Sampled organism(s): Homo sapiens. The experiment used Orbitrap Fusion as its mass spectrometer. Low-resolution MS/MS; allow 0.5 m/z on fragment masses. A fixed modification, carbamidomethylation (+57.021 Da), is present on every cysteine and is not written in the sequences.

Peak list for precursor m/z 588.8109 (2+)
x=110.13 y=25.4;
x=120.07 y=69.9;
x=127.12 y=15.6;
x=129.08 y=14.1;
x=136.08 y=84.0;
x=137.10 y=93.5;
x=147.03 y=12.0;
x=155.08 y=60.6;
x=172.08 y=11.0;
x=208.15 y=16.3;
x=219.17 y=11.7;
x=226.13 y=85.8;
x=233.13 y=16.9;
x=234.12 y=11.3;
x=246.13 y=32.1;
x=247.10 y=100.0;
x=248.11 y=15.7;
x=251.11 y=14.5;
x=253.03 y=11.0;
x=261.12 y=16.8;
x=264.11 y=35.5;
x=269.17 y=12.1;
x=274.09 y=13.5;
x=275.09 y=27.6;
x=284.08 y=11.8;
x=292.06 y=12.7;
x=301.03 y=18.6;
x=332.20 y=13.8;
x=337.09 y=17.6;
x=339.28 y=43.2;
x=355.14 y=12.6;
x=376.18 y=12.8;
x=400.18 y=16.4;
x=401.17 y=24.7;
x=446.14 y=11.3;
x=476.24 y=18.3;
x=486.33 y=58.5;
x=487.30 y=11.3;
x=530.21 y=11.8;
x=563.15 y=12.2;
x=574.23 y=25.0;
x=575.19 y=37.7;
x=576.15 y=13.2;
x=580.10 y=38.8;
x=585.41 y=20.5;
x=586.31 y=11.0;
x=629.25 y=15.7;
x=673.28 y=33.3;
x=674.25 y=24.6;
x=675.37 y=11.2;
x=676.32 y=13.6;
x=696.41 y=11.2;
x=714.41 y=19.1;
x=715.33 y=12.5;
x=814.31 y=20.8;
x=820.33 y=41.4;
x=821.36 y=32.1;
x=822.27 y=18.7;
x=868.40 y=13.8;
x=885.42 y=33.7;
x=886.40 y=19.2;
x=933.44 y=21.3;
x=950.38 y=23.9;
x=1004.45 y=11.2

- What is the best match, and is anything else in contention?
  QYGNEVFLAK(+8), probability 99%

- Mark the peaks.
  120.07: Imm-F
136.08: Imm-Y
137.10: y1-H2O
155.08: y1
208.15: y2-H2O
226.13: y2
264.11: a2
274.09: b2-H2O
275.09: b2-NH3
292.06: b2
332.20: b3-NH3
339.28: y3
446.14: b4-NH3
486.33: y4
487.30: y4 isotope
574.23: b5-H2O
575.19: b5-NH3
576.15: b5-NH3 isotope
580.10: precursor-H2O 2+
585.41: y5
673.28: b6-H2O
696.41: y6-H2O
714.41: y6
820.33: b7-H2O
885.42: y8
886.40: y8 isotope
933.44: b8-H2O
1004.45: b9-H2O

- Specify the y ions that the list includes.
  y1, y2, y3, y4, y5, y6 and y8.

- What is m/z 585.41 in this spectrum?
  Ion: y5. m/z: 585.41. Corresponds to the last 5 residues (VFLAK), charge 1+.

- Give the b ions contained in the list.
  b2.